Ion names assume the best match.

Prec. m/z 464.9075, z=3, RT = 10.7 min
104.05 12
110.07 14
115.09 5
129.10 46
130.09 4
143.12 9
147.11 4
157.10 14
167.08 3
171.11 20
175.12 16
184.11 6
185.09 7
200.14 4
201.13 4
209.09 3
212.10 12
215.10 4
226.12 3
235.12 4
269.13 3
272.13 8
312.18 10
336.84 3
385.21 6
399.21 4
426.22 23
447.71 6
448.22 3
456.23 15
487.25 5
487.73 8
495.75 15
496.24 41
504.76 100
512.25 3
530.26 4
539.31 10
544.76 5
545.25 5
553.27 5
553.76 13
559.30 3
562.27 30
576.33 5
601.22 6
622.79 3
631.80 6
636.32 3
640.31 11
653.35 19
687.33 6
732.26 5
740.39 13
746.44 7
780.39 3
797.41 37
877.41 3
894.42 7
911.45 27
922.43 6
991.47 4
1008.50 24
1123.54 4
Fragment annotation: Imm-H at 110.07, int. GV-CO at 129.10, a2 at 143.12, int. GV at 157.10, b2 at 171.11, y1 at 175.12, int. PN-CO at 184.11, int. PN at 212.10, int. VD at 215.10, int. PNG at 269.13, int. GVD at 272.13, y2 at 312.18, b4 at 385.21, y7++ at 399.21, y3 at 426.22, y8-NH3++ at 447.71, y8++ at 456.23, y9-H2O++ at 495.75, y9-NH3++ at 496.24, y9++ at 504.76, y4 at 539.31, y10-H2O++ at 553.27, y10-NH3++ at 553.76, y10++ at 562.27, y12-NH3++ at 631.80, y5-NH3 at 636.32, y12++ at 640.31, y5 at 653.35, y6 at 740.39, y7 at 797.41, y8-NH3 at 894.42, y8 at 911.45, y9-NH3 at 991.47, y9 at 1008.50, y10 at 1123.54
Best candidate: IGVDPNGSNINHR
Estimated probability: 0.99
Modifications: none
Chemical formula: C57H93N21O20
Mass error: +7.2 ppm
Bonds covered: 12 of 12
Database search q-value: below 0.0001
Observed mass: 1391.701 Da

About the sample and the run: Recorded for this sample: material: cells; genotype: wild type; treatment: electron donor: ethanol; dose: 20 mM; medium: sulfate basal medium with cobalt and vitamin B12; time: mid-exponential phase. enzyme=trypsin. Instrument: Orbitrap Exploris 480, HCD.